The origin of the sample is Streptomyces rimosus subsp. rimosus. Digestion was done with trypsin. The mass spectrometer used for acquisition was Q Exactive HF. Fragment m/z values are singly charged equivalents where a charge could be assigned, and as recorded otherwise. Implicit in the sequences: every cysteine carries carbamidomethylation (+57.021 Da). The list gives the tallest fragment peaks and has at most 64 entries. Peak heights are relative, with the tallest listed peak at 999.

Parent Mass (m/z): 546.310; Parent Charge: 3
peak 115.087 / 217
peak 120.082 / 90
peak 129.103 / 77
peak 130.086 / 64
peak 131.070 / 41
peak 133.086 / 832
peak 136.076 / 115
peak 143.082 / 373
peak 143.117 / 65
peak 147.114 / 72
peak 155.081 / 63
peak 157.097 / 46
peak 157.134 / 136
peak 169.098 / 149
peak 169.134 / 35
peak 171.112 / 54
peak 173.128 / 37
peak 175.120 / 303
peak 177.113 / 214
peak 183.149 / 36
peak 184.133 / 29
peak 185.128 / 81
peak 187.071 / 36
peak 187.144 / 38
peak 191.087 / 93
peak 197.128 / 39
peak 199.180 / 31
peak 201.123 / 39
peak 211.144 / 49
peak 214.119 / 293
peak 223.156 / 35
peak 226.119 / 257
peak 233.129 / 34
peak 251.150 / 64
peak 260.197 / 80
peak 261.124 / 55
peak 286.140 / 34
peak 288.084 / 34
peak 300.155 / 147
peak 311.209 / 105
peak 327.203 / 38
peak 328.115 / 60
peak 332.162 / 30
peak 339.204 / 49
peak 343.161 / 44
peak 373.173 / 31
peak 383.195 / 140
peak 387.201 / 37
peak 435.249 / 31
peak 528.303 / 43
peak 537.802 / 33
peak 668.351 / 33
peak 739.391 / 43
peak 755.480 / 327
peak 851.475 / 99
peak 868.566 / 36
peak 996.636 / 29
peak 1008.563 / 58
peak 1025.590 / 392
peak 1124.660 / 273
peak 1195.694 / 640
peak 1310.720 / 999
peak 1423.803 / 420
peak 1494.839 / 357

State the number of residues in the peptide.
The peptide has 17 residues.

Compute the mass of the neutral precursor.
That works out to 1635.908 Da: (m/z − 1.00728) × 3.

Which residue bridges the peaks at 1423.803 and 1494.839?
Measured gap 71.036 versus residue mass 71.037: a match to alanine (A).

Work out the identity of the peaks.
- 175.120: y1 +R
- 387.201: y3 +PD
- 435.249: y8²⁺
- 1025.590: y10 +GV
- 1124.660: y11 +V
- 1195.694: y12 +A
- 1310.720: y13 +D
- 1423.803: y14 +L
- 1494.839: y15 +A
- 143.082: b2 +AA
- 214.119: b3 +A
- 327.203: b4 +L
- 668.351: y6-NH3
- 739.391: y7-NH3
- 1008.563: y10-NH3
- 115.087: a2
- 129.103: internal VG-CO
- 143.117: internal AV-CO
- 157.097: internal VG
- 157.134: internal AL-CO
- 171.112: internal AV
- 185.128: internal AL
- 187.071: internal DA
- 286.140: internal DAV
- 300.155: internal ALD
- 343.161: internal DAVG

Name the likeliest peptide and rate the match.
AAALDAVGVLAAARPDR, 0.99

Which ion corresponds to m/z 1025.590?
The ion observed at m/z 1025.590 is y10. It represents the last 10 residues (GVLAAARPDR), charge 1+.

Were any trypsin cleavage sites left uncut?
No.